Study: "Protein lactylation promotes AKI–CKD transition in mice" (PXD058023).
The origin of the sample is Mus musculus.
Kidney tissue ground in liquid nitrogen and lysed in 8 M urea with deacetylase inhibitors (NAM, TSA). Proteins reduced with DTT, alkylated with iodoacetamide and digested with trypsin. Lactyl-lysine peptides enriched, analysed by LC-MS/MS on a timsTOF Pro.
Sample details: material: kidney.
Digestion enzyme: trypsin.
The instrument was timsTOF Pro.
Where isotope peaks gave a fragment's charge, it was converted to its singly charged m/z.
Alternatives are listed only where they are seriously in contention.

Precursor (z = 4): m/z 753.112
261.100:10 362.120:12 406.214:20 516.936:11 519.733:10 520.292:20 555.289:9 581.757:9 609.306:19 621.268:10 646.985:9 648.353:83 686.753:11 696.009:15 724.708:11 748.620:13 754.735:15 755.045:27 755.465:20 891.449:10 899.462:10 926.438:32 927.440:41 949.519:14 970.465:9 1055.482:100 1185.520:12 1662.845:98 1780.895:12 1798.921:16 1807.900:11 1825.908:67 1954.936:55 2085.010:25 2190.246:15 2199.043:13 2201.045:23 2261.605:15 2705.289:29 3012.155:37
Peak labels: 520.292: y3 +K[+86.0368]MR | 648.353: y4 +Q | 406.214: y5^2 +Y | 926.438: y6 +D | 1055.482: y7 +E | 949.519: b8 | 516.936: b13^3 | 1662.845: b14 +N | 1825.908: b15 +Y | 609.306: b15^3 | 1954.936: b16 +E | 2199.043: b18 +ED | 519.733: y7-NH3^2 | 1807.900: b15-H2O | 748.620: precursor-H2O^4
Putative peptide: LLTQHENIKNEIDNYEEDYQK[+86.0368]MR, probability 0.40